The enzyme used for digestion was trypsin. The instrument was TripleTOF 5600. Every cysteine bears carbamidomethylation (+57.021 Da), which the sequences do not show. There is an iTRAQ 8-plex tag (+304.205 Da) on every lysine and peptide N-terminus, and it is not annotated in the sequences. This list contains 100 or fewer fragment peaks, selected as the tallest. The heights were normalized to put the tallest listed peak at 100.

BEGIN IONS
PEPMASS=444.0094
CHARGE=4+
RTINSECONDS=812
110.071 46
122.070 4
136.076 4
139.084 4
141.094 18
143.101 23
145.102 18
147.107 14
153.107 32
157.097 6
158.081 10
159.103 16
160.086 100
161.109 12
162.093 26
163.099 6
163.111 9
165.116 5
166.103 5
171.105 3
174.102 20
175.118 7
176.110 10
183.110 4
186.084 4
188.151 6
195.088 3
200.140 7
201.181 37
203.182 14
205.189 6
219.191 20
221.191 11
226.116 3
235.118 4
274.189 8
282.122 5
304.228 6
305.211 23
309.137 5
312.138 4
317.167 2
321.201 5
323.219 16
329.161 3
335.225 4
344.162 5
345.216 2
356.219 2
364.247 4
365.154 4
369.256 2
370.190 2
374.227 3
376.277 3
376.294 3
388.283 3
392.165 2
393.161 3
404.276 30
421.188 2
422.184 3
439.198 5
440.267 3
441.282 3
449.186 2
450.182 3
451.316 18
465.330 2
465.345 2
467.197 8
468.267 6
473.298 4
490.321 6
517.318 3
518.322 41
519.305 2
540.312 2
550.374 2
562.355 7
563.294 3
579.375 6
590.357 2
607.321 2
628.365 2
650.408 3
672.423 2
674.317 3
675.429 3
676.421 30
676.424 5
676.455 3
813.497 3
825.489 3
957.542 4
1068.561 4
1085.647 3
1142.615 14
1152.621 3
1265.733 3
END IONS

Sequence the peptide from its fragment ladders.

Precursor at m/z 444.0094 and 4+, hence neutral mass 1772.008 Da.

y-ion series, C-terminus onward, starting at 19.018 (water plus a proton):
y1 451.316: +432.298 = K(+304.21)
y2 579.375: +128.059 = Q
y3 676.424: +97.049 = P
y4 813.497: +137.073 = H
y6 957.542: +144.045 = a mass that would fit G + S
y8 1142.615: +185.073 = a mass that would fit A + N, or G + Q
From the end of the y ladder to the whole peptide (MH+): 630.40 = residues not identified by this step

We read the b series from the N-terminus, starting from a proton (1.007):
b1 404.276: +403.269 = V with the terminal +304.21
b2 518.322: +114.046 = N

b 518.322 plus y 1142.615 differs from the neutral mass plus two protons by 113.09 = L/I

Combined: VNL[185.073 Da][144.045 Da]HPQK. These steps give only the mass of each gap. Each L may be isoleucine.

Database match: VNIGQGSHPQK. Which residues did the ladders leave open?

The gap of 185.073 is GQ, calculated 185.080.
The gap of 144.045 is GS, calculated 144.053.
Peptide mass: 1772.015 Da (calculated).

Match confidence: 0.99
What each peak is: 451.316 = y_1+ | 579.375 = y_2+ | 676.424 = y_3+ | 813.497 = y_4+ | 957.542 = y_6+ | 1142.615 = y_8+ | 628.365 = y_9++ | 404.276 = b_1+ | 518.322 = b_2+ | 562.355 = y_2-NH3+ | 1068.561 = y_7-NH3+ | 563.294 = y_8-NH3++ | 490.321 = a_2+ | 110.071 = Imm-H | 305.211 = intact tag